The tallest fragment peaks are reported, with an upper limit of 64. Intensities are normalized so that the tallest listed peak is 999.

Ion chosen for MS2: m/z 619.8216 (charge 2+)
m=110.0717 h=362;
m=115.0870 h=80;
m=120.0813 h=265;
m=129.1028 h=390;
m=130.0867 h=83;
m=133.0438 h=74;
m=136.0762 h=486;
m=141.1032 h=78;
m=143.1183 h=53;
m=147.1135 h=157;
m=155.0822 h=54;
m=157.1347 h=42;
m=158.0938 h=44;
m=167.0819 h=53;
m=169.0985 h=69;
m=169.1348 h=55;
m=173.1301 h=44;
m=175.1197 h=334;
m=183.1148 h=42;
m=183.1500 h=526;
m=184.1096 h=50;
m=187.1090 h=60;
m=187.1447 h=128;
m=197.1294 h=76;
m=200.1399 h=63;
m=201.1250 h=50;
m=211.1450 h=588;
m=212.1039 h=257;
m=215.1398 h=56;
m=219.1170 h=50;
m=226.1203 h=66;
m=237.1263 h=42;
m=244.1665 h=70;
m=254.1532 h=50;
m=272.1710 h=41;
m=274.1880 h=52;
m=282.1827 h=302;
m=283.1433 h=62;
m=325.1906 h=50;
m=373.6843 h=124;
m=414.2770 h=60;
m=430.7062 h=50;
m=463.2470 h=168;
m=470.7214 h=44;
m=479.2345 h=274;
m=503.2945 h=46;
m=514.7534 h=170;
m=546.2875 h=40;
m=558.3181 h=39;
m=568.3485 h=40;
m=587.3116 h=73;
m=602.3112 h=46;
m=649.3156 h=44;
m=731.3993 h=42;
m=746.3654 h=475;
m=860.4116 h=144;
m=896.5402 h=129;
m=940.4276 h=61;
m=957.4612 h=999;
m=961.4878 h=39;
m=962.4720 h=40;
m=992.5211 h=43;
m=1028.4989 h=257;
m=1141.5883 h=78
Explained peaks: 133.04: immonium C(cam), 141.10: int. AP-CO, 158.09: y1-NH3, 169.10: int. AP, 175.12: y1, 183.15: a2, 184.11: int. PN-CO, 211.15: b2, 212.10: int. PN, 282.18: b3, 283.14: int. APN, 373.68: y6²⁺, 430.71: y7²⁺, 463.25: y3, 470.72: y8-NH3²⁺, 479.23: y8²⁺, 514.75: y9²⁺, 649.32: y5, 746.37: y6, 860.41: y7, 940.43: y8-NH3, 957.46: y8, 1028.50: y9, 1141.59: y10
ID: PLAPNPADKC(+57.02)R 0.99
Mass error: +4.0 ppm | Explained intensity: 59% | Cleavages seen: 8 of 10 | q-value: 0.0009 | Source protein: Laminin subunit gamma-2 (LAMC2, Q13753) | Position in protein: 561-571 | Precursor neutral mass: 1237.629 Da | Specificity: one end was not made by the enzyme

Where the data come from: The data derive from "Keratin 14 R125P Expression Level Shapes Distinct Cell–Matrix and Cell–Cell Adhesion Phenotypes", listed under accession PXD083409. Organism: Homo sapiens. Sample details: material: integrin adhesion complexes from keratinocytes; time: 72 h culture; extract: DTBP-crosslinked integrin adhesion complex isolation, in-gel trypsin digestion. enzyme=trypsin. Acquisition was done on Q Exactive HF.